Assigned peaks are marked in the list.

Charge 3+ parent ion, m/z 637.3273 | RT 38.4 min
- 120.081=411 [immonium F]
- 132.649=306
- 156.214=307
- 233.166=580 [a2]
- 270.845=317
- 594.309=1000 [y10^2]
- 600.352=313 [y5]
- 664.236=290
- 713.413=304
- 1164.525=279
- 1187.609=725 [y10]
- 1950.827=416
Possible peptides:
  IFEFSVPDFDLPEKAR - tentative

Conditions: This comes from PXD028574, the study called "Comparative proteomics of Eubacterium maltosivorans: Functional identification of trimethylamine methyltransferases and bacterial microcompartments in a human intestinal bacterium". Source species: Eubacterium maltosivorans. Proteins were cut into peptides with trypsin. The spectra come from Orbitrap Exploris 480, and fragmentation was by HCD.